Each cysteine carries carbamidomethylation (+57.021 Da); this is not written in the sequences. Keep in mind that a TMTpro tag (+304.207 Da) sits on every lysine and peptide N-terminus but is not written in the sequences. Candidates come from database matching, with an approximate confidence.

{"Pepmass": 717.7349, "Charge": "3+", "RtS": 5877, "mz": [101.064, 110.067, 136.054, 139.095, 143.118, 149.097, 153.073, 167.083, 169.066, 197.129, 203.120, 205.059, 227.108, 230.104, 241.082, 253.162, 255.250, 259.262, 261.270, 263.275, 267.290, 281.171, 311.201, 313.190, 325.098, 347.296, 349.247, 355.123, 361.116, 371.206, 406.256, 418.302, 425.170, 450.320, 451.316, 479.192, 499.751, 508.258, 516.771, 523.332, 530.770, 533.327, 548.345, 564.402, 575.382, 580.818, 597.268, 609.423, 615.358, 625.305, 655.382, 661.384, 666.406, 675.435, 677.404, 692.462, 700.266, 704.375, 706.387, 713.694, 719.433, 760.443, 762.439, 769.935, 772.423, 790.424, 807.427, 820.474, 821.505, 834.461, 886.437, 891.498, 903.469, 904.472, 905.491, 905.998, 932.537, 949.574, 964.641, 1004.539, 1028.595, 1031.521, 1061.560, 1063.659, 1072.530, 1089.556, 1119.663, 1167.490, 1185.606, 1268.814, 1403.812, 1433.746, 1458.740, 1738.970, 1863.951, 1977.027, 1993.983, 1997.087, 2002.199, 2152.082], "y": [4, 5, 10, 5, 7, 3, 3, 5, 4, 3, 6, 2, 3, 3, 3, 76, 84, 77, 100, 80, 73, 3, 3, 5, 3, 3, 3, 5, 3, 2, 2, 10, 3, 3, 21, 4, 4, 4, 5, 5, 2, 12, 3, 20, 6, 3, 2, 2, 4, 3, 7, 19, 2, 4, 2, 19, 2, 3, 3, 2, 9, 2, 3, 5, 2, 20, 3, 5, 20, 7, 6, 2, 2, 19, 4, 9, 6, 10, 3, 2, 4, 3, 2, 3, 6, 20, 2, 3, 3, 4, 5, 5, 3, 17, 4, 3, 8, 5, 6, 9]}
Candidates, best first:
* LDQENQGLQEQLK, very strong, 99%
Modified residues: only the fixed ones
Chemical formula: C80[13C]14H157N21[15N]4O31
Theoretical neutral mass: 2150.1828 Da
Precursor error: +0.0 ppm
Explained intensity: 21%
Cleavages seen: 12 of 12
Order taken from the database: none
Annotation: 418.30 b1, 451.32 y1, 533.33 b2, 564.40 y2, 615.36 y8-18^2+, 661.38 b3, 675.44 y3-17, 692.46 y3, 772.42 b4-18, 790.42 b4, 821.51 y4, 904.47 b5, 932.54 y5-17, 949.57 y5, 1061.56 a7, 1072.53 b7-17, 1089.56 b7, 1119.66 y7, 1185.61 b8-17

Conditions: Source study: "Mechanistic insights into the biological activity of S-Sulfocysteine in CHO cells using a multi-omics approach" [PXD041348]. Organism: Cricetulus griseus. The sample: run type: fraction series; strain: CHO-K1 GS; material: cells; extract: tryptic peptides, high pH reversed-phase fraction; fraction: fraction 2. Digest: trypsin. The instrument used was timsTOF Pro.